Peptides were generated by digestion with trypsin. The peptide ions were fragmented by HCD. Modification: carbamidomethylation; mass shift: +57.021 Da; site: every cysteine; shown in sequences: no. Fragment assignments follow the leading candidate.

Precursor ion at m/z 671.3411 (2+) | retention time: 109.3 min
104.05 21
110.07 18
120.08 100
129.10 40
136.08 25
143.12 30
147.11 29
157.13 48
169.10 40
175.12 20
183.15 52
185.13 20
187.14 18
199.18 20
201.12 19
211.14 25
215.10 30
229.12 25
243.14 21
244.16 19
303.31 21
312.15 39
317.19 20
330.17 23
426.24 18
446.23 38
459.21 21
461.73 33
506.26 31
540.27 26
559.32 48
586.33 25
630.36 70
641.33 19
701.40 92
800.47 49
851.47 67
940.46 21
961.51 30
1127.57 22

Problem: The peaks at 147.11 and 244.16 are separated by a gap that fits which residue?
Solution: The residue matching the gap of 97.05 is proline (P), residue mass 97.05.

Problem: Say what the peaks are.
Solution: y1 +K 147.11, y2 +P 244.16, y5 +FSY 641.33, y7 +PI 851.47, y7(2+) 426.24, y9 +FE 1127.57, b2 +VD 215.10, y1-H2O 129.10, immonium F 120.08, immonium Y 136.08

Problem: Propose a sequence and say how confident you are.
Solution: VDFEPIFSYPK (99%)

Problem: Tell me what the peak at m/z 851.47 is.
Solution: You are looking at y7 at m/z 851.47, which corresponds to the last 7 residues (PIFSYPK), charge 1+.

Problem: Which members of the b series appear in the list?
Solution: b2.

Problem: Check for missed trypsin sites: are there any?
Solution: Zero missed sites.